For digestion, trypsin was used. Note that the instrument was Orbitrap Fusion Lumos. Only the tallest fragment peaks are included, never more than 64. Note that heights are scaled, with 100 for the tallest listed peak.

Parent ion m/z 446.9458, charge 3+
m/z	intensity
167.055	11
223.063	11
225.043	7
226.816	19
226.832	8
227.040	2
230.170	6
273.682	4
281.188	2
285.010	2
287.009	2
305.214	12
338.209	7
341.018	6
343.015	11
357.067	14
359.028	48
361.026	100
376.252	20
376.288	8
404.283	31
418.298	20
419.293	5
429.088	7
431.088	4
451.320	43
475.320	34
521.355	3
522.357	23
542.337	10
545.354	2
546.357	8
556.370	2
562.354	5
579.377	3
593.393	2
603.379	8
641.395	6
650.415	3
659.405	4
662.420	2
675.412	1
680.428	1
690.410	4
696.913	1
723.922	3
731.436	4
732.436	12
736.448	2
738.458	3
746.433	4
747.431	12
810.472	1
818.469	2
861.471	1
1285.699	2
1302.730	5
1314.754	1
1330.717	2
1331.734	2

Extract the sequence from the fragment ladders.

For the precursor at m/z 446.9458 in charge state 3+, the neutral mass is 1337.816 Da.

The y series goes from the C-terminus, and its starting value is water plus a proton (19.018):
y1 451.320: +432.302 = K(+304.21)
y2 522.357: +71.037 = A
y3 593.393: +71.036 = A
MH+ - last y ion: 745.43 = an unassigned stretch

b ions, from the N-terminus, starting at a proton (1.007):
b1 376.252: +375.245 = A with the terminal +304.21
b2 475.320: +99.068 = V
b3 546.357: +71.037 = A
b5 746.433: +200.076 = possibly A + E, or C + P (order not shown)
From the final b ion to the whole peptide (MH+ minus water): 574.38 = an unassigned stretch

What the steps support is (tmtpro)-AVA{200.076}AAK(tmtpro); they leave the rest open.

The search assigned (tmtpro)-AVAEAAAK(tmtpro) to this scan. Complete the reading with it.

200.076 = EA (calculated 200.080)
Whole peptide: calculated 1337.816 Da, measured 1337.816.

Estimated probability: 0.99
What each peak is: 305.214 -> cleaved tag, 376.252 -> b1, 451.320 -> y1, 475.320 -> b2, 522.357 -> y2, 546.357 -> b3, 593.393 -> y3, 746.433 -> b5
Apparently also in the isolation window: (tmtpro)-IQGSGAAK(tmtpro)/3 at m/z 447.28, with 603.379 -> b3, 650.415 -> y4, 690.410 -> b4, 747.431 -> b5, 818.469 -> b6